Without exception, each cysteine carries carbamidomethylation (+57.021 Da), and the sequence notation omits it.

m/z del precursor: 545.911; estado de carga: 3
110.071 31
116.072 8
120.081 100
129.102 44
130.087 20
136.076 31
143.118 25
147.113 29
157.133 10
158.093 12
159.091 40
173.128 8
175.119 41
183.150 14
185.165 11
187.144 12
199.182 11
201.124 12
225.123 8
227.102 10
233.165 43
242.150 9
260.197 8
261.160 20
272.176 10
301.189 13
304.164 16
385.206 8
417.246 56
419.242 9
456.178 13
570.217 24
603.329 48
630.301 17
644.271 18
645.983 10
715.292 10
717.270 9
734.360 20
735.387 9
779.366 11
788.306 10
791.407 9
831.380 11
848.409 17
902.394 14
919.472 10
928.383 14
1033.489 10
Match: NPDNEFANMWIER (99%)
Monoisotopic mass: 1634.7147 Da | Bonds covered: 8 of 12 | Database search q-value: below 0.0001 | Observed mass: 1634.711 Da
Peak annotations: Imm-F = 120.08, y3 = 417.25, y4 = 603.33, y1 = 175.12, Imm-W = 159.09, b5 = 570.22, y5 = 734.36, y6 = 848.41, y2 = 304.16, y1-NH3 = 158.09, y6-NH3 = 831.38, b7 = 788.31, b6 = 717.27

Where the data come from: The study's record names Homo sapiens and Mus musculus. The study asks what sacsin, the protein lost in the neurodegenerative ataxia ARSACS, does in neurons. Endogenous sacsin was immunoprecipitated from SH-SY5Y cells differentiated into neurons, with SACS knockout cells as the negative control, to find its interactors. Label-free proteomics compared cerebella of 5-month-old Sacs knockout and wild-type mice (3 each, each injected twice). Experimental condition: strain: C57BL/6; material: cerebellum; genotype: wild type; extract: whole tissue lysate (8 M urea); method: Orbitrap Exploris 480. Proteins were digested with trypsin. For these spectra the fragmentation method was HCD.